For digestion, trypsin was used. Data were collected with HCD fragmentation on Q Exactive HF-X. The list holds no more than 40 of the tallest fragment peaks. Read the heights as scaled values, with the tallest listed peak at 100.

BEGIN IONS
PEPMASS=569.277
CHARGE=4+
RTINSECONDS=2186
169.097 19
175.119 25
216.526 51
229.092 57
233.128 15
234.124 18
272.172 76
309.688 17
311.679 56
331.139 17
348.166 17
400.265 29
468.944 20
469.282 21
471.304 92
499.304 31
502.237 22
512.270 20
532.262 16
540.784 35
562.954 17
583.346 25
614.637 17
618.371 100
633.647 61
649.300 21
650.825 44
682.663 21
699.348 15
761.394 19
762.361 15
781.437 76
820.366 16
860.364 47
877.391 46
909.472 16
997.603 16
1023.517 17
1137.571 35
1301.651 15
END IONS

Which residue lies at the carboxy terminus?
Arginine (R).

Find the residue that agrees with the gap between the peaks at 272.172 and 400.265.
Gap 128.093: lysine (K), residue mass 128.095.

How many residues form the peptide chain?
Number of residues: 23.

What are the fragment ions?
{"175.12": "y1", "229.09": "b3", "272.17": "y2", "309.69": "y5^2", "400.27": "y3", "471.30": "y4", "512.27": "y9^2", "532.26": "y10-17^2", "540.78": "y10^2", "614.64": "y18^3", "618.37": "y5", "633.65": "y19^3", "650.83": "y12^2", "682.66": "y20^3", "699.35": "y13^2", "762.36": "y15-18^2", "781.44": "y6", "820.37": "b9", "860.36": "b10-17", "877.39": "b10", "1023.52": "y9", "1137.57": "y11"}

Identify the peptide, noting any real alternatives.
GGNFGGRSSGPYGGGGQYFAKPR (confident)

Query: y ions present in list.
y1, y2, y3, y4, y5, y6, y9, y10, y11, y12, y13, y18, y19 and y20.

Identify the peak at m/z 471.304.
m/z 471.304 represents y4, namely the last 4 residues (AKPR), charge 1+.

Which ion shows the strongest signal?
mz=618.371; ion=y5; description=the last 5 residues (FAKPR), charge 1+